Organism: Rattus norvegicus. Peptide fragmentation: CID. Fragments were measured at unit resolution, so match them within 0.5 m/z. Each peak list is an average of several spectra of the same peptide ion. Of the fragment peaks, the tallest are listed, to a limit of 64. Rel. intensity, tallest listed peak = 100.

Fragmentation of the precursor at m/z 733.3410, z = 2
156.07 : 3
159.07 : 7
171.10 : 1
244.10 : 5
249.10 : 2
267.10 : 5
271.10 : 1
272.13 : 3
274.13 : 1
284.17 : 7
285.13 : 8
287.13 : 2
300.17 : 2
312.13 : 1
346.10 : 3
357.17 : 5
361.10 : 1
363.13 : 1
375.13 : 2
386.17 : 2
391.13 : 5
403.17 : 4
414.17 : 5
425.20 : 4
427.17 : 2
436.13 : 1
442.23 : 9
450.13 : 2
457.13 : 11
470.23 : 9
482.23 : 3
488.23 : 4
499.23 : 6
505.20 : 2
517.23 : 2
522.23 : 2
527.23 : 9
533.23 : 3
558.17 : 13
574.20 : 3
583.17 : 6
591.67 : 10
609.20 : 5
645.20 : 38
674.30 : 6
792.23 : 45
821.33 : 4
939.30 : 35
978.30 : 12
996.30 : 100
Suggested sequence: LGIWGFFSTGDEH
Reliability: confident, 99%
PTMs: none; Monoisotopic mass: 1464.6674 Da; Matched intensity: 79%; Bond coverage: 10 of 12; Order taken from the database: L1-G2, G10-D11
Peak identities: 996.30 -> y9, 792.23 -> y7, 645.20 -> y6, 939.30 -> y8, 558.17 -> y5, 978.30 -> y9-H2O, 457.13 -> y4, 591.67 -> y10++, 527.23 -> b5, 442.23 -> a4, 470.23 -> b4, 285.13 -> y2, 159.07 -> W immonium, 284.17 -> b3, 674.30 -> b6, 499.23 -> a5, 821.33 -> b7, 156.07 -> y1, 171.10 -> b2